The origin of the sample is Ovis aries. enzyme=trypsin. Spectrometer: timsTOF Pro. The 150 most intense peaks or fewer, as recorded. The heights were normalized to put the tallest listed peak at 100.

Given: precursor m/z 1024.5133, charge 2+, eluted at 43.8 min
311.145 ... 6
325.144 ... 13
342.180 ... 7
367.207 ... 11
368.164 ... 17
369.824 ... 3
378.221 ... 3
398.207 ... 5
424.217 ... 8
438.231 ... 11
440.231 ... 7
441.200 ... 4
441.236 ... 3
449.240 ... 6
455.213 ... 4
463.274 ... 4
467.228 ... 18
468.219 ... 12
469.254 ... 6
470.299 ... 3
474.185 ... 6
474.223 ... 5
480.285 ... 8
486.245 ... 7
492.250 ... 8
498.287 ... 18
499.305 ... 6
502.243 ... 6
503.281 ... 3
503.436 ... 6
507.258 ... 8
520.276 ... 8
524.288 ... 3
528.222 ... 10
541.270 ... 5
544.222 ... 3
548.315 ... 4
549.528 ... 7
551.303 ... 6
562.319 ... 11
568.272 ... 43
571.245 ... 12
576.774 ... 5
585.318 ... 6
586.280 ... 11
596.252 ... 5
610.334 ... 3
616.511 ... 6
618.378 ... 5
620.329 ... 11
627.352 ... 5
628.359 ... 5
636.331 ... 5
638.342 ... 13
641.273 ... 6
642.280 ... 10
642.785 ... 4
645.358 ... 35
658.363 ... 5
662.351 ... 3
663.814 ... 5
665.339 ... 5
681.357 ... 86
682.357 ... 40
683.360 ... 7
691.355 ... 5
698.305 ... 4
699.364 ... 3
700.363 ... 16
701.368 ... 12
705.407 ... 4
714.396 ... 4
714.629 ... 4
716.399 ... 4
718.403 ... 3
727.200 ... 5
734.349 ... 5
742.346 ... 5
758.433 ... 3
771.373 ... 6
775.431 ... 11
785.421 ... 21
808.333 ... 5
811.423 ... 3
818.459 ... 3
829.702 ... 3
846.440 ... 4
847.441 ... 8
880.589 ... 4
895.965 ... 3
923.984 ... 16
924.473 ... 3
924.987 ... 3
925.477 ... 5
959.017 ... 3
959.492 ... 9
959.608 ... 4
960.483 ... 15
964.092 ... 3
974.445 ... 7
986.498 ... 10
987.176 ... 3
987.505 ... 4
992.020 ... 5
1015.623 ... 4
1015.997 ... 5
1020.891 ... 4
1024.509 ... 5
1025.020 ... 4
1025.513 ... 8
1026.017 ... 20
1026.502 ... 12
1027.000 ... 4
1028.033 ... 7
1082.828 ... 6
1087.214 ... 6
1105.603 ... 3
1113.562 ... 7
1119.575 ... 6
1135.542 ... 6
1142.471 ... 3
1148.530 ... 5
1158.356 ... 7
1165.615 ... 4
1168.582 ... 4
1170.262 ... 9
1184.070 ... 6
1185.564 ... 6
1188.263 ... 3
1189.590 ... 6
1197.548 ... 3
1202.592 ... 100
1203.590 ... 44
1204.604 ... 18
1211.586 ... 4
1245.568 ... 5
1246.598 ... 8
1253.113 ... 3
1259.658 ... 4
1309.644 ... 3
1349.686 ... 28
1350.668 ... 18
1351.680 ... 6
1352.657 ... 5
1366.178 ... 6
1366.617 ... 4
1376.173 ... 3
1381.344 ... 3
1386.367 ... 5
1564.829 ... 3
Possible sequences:
1. (+43.01)-SAPSVTLFPPSTEELSTNK - tentative, 40%
Peak annotations: 342.180 = internal-FPP, 368.164 = b4-H2O, 449.240 = y4, 467.228 = b5-H2O, 544.222 = internal-PSTEE, 562.319 = y5, 568.272 = b6-H2O, 586.280 = b6, 641.273 = internal-PPSTEE, 645.358 = internal-PSVTLF, 681.357 = b7-H2O, 682.357 = b7-H2O isotope, 683.360 = b7-H2O 2nd isotope, 691.355 = y6, 699.364 = b7, 846.440 = b8, 923.984 = y17²⁺, 925.477 = b9-H2O, 959.492 = y18²⁺, 1015.997 = parent-NH3²⁺, 1024.509 = parent²⁺, 1185.564 = y11-NH3, 1202.592 = y11, 1203.590 = y11 isotope, 1204.604 = y11 2nd isotope